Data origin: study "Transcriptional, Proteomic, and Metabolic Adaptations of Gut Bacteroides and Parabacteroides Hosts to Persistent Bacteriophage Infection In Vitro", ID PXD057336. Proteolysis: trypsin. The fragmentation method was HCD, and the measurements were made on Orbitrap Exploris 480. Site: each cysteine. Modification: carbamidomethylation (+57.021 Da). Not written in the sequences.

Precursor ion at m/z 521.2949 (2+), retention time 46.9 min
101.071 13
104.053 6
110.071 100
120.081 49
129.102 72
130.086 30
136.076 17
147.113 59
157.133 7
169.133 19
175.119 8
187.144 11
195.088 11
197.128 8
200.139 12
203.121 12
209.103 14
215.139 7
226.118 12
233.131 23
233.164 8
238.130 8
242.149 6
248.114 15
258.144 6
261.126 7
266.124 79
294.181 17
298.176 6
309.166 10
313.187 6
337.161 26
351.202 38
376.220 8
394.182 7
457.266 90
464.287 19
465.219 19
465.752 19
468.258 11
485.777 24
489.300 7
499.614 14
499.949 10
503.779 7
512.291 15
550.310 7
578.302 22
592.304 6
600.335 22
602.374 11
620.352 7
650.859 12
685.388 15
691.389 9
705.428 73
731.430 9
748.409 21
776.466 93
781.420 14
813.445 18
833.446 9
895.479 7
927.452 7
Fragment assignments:
- 147.113: y1
- 294.181: y2
- 351.202: y3
- 464.287: y4
- 705.428: y7
- 776.466: y8
- 457.266: y9^2
- 485.777: y10^2
- 266.124: b3
- 337.161: b4
- 394.182: b5
- 465.219: b6
- 578.302: b7
- 691.389: b8
- 748.409: b9
- 895.479: b10
- 129.102: y1-H2O
- 130.086: y1-NH3
- 248.114: b3-H2O
- 101.071: a2
- 238.130: a3
- 309.166: a4
- 550.310: a7
- 512.291: p-H2O^2
- 195.088: int(GH)
- 209.103: int(HA)
- 242.149: int(GAI)
- 313.187: int(AGAI)
- 110.071: H immonium
- 120.081: F immonium
Rank 1: AGHAGAIIGFK
ID confidence: 0.99
Alternatives: none close
Modified residues: none; Formula: C48H76N14O12; Precursor mass error: -1.4 ppm; Intensity explained: 72%; Backbone bonds with an ion: 10 of 10; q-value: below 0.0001; Measured neutral mass: 1040.575 Da; Stretches of unproven order: none